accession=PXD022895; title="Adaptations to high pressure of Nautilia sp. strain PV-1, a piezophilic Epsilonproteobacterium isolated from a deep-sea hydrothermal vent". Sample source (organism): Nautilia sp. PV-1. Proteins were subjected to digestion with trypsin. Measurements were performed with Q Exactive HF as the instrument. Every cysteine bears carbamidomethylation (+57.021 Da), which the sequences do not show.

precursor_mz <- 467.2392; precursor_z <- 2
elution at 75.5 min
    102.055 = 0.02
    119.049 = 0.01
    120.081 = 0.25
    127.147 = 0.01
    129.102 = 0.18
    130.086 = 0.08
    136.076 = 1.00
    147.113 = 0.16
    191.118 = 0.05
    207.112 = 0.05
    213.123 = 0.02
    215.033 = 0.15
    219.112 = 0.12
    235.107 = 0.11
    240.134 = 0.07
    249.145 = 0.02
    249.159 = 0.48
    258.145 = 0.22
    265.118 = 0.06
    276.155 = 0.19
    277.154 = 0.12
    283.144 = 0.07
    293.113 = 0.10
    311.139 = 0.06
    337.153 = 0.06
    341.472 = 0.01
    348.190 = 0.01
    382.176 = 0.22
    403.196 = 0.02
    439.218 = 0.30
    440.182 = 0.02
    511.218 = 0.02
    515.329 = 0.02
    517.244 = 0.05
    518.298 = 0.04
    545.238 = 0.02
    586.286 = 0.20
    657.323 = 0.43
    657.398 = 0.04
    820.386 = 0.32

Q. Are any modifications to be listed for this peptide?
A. Modifications to report: none.

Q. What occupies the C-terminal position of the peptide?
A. That is lysine (K).

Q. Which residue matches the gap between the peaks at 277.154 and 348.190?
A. The gap equals 71.036 and corresponds to alanine (A), which has a residue mass of 71.037.

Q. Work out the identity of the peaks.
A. [(147.113, "y1"), (276.155, "y2"), (439.218, "y3"), (586.286, "y4"), (657.323, "y5"), (820.386, "y6"), (277.154, "b2"), (348.190, "b3"), (129.102, "y1-H2O"), (130.086, "y1-NH3"), (258.145, "y2-H2O"), (249.159, "a2"), (191.118, "int(AF-CO)"), (207.112, "int(YA-CO)"), (219.112, "int(AF)"), (235.107, "int(YA)"), (265.118, "int(YE-CO)"), (283.144, "int(FY-CO)"), (293.113, "int(YE)"), (311.139, "int(FY)"), (382.176, "int(YAF)"), (440.182, "int(FYE)"), (511.218, "int(AFYE)"), (545.238, "int(YAFY)"), (102.055, "immonium E"), (120.081, "immonium F"), (136.076, "immonium Y")]

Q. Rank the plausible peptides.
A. IYAFYEK
Confidence in the match: confident
Alternatives: none

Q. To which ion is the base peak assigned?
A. Peak at m/z 136.076, assigned immonium Y: the immonium ion of tyrosine.

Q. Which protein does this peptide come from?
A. C4-type zinc ribbon domain-containing protein (NAMH_1454, B9L658, Nautilia profundicola), residues 175 to 181.

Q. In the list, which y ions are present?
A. y1, y2, y3, y4, y5 and y6.